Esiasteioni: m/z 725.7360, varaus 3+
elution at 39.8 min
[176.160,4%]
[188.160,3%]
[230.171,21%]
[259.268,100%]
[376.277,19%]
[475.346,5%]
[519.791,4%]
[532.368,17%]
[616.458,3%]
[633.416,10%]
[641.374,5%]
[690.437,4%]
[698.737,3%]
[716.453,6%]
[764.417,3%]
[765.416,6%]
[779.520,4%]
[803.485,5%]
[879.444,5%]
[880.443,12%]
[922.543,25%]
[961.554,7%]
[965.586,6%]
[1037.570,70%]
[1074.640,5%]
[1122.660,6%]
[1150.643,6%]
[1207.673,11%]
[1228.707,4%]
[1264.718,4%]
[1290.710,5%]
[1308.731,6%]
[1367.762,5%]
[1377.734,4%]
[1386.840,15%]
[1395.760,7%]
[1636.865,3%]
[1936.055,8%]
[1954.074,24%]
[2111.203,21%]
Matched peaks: y1 at 376.277, y2 at 475.346, y3 at 532.368, y4 at 633.416, b4 at 922.543, b5 at 1037.570, b7 at 1207.673, b8 at 1308.731, b9 at 1395.760, y5-CH4SO at 716.453, y6-CH4SO at 803.485, y8-CH4SO at 961.554, y9-CH4SO at 1074.640, b8-H2O at 1290.710, b12-CH4SO at 1636.865, a2 at 616.458, a3 at 779.520, a9 at 1367.762, intact tag at 230.171
ID: [+229.1629]-GK[+229.1629]YDDIGTSM[+15.9949]TGVK[+229.1629], probability 0.99
Share of listed intensity explained: 49% | Cleavages seen: 9 of 13 | From protein: Glycine betaine-binding protein OpuAC (opuAC, P46922) | Location: 260-273 | Residues the ladder does not order: G1-D4, I6-G7

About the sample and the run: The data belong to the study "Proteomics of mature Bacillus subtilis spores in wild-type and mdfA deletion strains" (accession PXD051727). The sample comes from Bacillus subtilis PY79. Recorded for this sample: strain: PY79; material: mature spores; extract: high pH reversed-phase peptide fraction; fraction: 4. Digested with trypsin. The instrument used was Orbitrap Fusion.